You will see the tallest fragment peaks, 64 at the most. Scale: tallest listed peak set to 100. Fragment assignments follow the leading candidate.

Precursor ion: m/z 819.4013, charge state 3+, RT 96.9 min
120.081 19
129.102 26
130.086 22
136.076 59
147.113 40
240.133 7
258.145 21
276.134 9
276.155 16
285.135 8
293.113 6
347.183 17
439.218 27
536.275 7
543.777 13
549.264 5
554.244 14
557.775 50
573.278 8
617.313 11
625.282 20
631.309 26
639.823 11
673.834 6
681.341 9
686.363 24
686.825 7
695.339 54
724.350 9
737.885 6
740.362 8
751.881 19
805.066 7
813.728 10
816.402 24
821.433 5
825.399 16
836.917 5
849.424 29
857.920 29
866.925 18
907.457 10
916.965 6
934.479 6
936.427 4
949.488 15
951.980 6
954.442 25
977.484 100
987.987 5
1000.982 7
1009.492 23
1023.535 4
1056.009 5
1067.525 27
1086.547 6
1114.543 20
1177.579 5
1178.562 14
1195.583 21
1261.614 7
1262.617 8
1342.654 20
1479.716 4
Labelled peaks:
ion	m/z
y1+ +K	147.113
y2+ +E	276.155
y3+ +Y	439.218
y4+ +D	554.244
y5+ +A	625.282
y6+ +V	724.350
y7+ +T	825.399
y8+ +E	954.442
y9+ +I	1067.525
y10+ +Q	1195.583
y11+ +F	1342.654
y12+ +H	1479.716
y12++	740.362
b2+ +[+43.0058]-FR	347.183
b4+ +PE	573.278
b5+ +L	686.363
b6+ +Y	849.424
b7+ +Q	977.484
b8+ +H	1114.543
b8++	557.775
b9+ +F	1261.614
b9++	631.309
b10++ +Q	695.339
b11++ +I	751.881
b12++ +E	816.402
b13++ +T	866.925
b15++ +VA	951.980
b16++ +D	1009.492
y1-H2O+	129.102
y1-NH3+	130.086
y2-H2O+	258.145
y8-H2O+	936.427
y10-H2O+	1177.579
y10-NH3+	1178.562
b8-NH3++	549.264
b10-NH3++	686.825
b13-H2O++	857.920
b14-H2O++	907.457
b16-NH3++	1000.982
a6+	821.433
a7+	949.488
a8+	1086.547
p-NH3+++	813.728
int FQ	276.134
int HF	285.135
int YE	293.113
imm(F)	120.081
imm(Y)	136.076
b9+ isotope	1262.617
Top hit: [+43.0058]-FRPELYQHFQIETVADYEK (likely)
Neutral mass: 2455.182 Da

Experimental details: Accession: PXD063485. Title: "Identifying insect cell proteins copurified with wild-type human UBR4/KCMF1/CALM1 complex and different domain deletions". The sample was prepared from Trichoplusia ni. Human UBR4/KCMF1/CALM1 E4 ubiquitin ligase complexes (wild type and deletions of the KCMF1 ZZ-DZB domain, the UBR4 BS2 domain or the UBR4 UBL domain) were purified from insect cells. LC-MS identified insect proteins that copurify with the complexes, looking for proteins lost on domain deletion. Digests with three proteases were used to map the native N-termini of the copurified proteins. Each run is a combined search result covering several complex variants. Sample details: strain: High Five cells; material: purified recombinant human UBR4/KCMF1/CALM1 complex with copurified insect proteins; extract: HisTrap affinity and size-exclusion purification. Digestion enzyme: trypsin. Recorded with HCD fragmentation (instrument: Orbitrap Exploris 480).